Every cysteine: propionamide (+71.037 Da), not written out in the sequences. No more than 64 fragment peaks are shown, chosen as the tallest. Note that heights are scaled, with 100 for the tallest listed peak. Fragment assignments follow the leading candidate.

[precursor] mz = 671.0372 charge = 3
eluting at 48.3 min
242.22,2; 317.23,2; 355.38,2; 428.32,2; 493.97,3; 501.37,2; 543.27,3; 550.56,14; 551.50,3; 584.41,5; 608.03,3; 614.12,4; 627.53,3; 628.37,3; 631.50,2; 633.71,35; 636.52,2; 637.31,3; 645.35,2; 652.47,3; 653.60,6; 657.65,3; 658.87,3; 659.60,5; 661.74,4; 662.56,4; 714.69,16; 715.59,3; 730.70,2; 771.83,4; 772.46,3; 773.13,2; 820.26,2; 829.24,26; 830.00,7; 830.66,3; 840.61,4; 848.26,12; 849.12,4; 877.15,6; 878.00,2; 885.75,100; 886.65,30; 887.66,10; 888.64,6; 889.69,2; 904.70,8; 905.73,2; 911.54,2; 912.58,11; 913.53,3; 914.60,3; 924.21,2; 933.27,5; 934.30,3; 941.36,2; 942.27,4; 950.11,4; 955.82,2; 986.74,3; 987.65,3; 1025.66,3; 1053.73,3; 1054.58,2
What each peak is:
ion	m/z
y3	317.23
y5	543.27
y7	830.66
y9	986.74
y9 2+	493.97
y10 2+	550.56
y11 2+	608.03
y13 2+	714.69
y15 2+	829.24
y16 2+	885.75
y17 3+	633.71
b2	242.22
b3	355.38
b5	584.41
b8	912.58
b9	1025.66
b15 2+	848.26
y4-H2O	428.32
b8 13C	913.53
First choice: IKLNDNVDIVGMRPEIGK (prob. 99%)
Modifications: none | Calculated monoisotopic mass: 2010.0932 Da | Matched intensity: 57% | Bond coverage: 10 of 17 | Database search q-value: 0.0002 | Measured neutral mass: 2010.090 Da | Stretches of unproven order: N4-D5, N6-V7, V10-G11, M12-R13, P14-E15, I16-K18

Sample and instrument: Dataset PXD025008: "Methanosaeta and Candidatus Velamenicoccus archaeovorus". For digestion, trypsin was used. Fragmentation was carried out by CID, with LTQ Orbitrap Velos as the instrument. Fragment m/z values are accurate only to about 0.5.